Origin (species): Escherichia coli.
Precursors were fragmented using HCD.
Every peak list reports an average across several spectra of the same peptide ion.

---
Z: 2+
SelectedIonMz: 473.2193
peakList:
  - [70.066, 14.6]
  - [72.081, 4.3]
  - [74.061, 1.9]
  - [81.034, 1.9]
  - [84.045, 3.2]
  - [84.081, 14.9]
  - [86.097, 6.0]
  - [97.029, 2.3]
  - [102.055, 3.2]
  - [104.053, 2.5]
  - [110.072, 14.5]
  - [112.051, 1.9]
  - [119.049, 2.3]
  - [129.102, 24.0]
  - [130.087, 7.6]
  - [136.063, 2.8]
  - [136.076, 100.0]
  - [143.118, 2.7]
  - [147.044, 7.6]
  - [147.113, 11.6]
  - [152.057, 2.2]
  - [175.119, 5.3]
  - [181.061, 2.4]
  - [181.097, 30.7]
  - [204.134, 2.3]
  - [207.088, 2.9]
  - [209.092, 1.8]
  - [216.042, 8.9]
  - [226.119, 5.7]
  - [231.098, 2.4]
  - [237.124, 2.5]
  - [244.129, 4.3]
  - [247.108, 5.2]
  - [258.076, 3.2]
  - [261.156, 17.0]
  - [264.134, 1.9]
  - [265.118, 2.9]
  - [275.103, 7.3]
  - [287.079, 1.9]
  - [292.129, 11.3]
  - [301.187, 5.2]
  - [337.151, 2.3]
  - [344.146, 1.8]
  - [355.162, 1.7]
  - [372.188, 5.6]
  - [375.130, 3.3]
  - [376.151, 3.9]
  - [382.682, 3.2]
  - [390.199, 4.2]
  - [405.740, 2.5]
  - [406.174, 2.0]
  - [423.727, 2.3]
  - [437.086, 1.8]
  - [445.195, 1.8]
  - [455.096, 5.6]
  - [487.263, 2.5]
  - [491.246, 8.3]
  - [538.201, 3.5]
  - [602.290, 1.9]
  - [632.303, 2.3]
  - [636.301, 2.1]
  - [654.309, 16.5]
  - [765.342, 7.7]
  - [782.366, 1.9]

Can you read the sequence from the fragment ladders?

With a charge of 2+, the precursor at m/z 473.2193 amounts to 944.424 Da as a neutral molecule.

The y series goes from the C-terminus, and its starting value is water plus a proton (19.018):
y1 147.113: +128.095 = K
y2 261.156: +114.043 = N
y3 390.199: +129.043 = E
y4 491.246: +101.047 = T
y5 654.309: +163.063 = Y
y6 782.366: +128.057 = Q
Step from the last y ion to MH+: 163.07 = Y

Result: YQYTENK, 944.424 Da (calculated).

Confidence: very strong
Annotated peaks: 136.076 [imm Y] | 129.102 [y1-H2O] | 261.156 [y2] | 654.309 [y5] | 84.081 [imm K-NH3] | 147.113 [y1] | 292.129 [b2] | 491.246 [y4] | 765.342 [y6-NH3] | 130.087 [y1-NH3] | 275.103 [b2-NH3] | 372.188 [y3-H2O] | 247.108 [int YT-H2O] | 244.129 [y2-NH3] | 390.199 [y3] | 84.045 [imm E-H2O] | 102.055 [imm E] | 382.682 [y6-H2O²⁺] | 265.118 [int YT] | 237.124 [y4-H2O²⁺] | 231.098 [int TE] | 636.301 [y5-H2O] | 74.061 [imm T] | 782.366 [y6] | 264.134 [a2]